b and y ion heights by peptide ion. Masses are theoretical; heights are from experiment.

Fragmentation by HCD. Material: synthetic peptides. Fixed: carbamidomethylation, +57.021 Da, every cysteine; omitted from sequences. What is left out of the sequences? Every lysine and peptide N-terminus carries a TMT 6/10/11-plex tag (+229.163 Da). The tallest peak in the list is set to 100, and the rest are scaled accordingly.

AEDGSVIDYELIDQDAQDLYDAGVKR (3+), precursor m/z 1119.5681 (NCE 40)
1822.91 3.0% [y14],
1707.89 2.0% [y13],
1649.81 3.0% [b13],
1579.83 4.0% [y12],
1534.78 2.0% [b12],
1464.80 10.0% [y11],
1421.70 8.0% [b11],
1393.76 5.0% [y10],
1308.62 31.0% [b10],
1265.71 10.0% [y9],
1179.57 14.0% [b9],
1150.68 21.0% [y8],
1037.59 12.0% [y7],
1016.51 100.0% [b8],
968.50 1.0% [y15²⁺],
911.96 2.0% [y14²⁺],
901.48 30.0% [b7],
874.53 13.0% [y6],
854.45 4.0% [y13²⁺],
790.42 4.0% [y12²⁺],
788.40 78.0% [b6],
759.50 58.0% [y5],
732.90 13.0% [y11²⁺],
697.39 2.0% [y10²⁺],
689.33 64.0% [b5],
688.47 8.0% [y4],
633.36 3.0% [y9²⁺],
631.45 1.0% [y3],
602.30 11.0% [b4],
575.84 21.0% [y8²⁺],
545.28 53.0% [b3],
532.38 6.0% [y2],
519.30 2.0% [y7²⁺],
437.77 3.0% [y6²⁺],
430.25 15.0% [b2],
380.26 48.0% [y5²⁺],
344.74 3.0% [y4²⁺],
301.21 12.0% [b1],
175.12 16.0% [y1]

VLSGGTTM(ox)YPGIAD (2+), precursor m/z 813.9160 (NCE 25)
1309.67 7.0% [b11],
1155.59 100.0% [b9],
992.53 41.0% [b8],
845.49 10.0% [b7],
744.45 6.0% [b6],
643.40 2.0% [b5],
635.30 12.0% [y6],
586.38 2.0% [b4],
529.35 2.0% [b3],
472.24 94.0% [y5],
442.32 3.0% [b2],
329.24 2.0% [b1],
205.08 2.0% [y2]

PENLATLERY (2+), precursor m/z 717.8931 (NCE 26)
1097.60 66.0% [b8],
979.52 43.0% [y8],
968.56 28.0% [b7],
865.48 12.0% [y7],
855.48 44.0% [b6],
754.43 44.0% [b5],
752.39 16.0% [y6],
683.39 25.0% [b4],
627.36 100.0% [b9²⁺],
456.27 33.0% [b2],
338.18 31.0% [y2],
182.08 9.0% [y1]

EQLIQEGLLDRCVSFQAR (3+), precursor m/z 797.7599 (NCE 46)
1368.76 2.0% [b10],
1027.56 9.0% [b7],
970.54 6.0% [b6],
867.41 15.0% [y7],
841.50 12.0% [b5],
713.44 30.0% [b4],
711.37 8.0% [y12²⁺],
707.38 9.0% [y6],
608.32 18.0% [y5],
600.36 77.0% [b3],
521.28 7.0% [y4],
512.26 14.0% [y8²⁺],
487.27 100.0% [b2],
434.21 3.0% [y7²⁺],
374.21 7.0% [y3],
359.21 45.0% [b1],
246.16 10.0% [y2],
175.12 54.0% [y1]

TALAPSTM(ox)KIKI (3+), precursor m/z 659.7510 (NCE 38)
1391.87 3.2% [y8],
959.70 3.2% [y4],
824.02 6.3% [y11²⁺],
788.50 4.8% [y10²⁺],
770.46 4.8% [b6],
744.95 3.2% [b10²⁺],
731.96 7.9% [y9²⁺],
696.44 22.2% [y8²⁺],
688.40 4.8% [b9²⁺],
683.43 3.2% [b5],
604.40 3.2% [y6²⁺],
602.44 19.0% [y3],
586.38 100.0% [b4],
553.87 3.2% [y5²⁺],
515.34 68.3% [b3],
489.36 30.2% [y2],
480.35 12.7% [y4²⁺],
402.26 50.8% [b2],
331.22 38.1% [b1]

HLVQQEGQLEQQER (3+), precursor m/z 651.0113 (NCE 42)
1244.59 3.0% [y10],
1116.53 8.0% [y9],
1021.56 2.0% [b7],
987.49 20.0% [y8],
964.54 2.0% [b6],
930.46 4.0% [y7],
835.50 4.0% [b5],
802.41 21.0% [y6],
707.44 24.0% [b4],
689.32 25.0% [y5],
579.38 64.0% [b3],
560.28 22.0% [y4],
511.29 1.0% [b7²⁺],
482.77 2.0% [b6²⁺],
480.31 98.0% [b2],
432.22 9.0% [y3],
418.25 6.0% [b5²⁺],
367.23 100.0% [b1],
354.22 16.0% [b4²⁺],
304.16 7.0% [y2],
290.19 6.0% [b3²⁺],
240.66 7.0% [b2²⁺],
184.12 3.0% [b1²⁺],
175.12 24.0% [y1]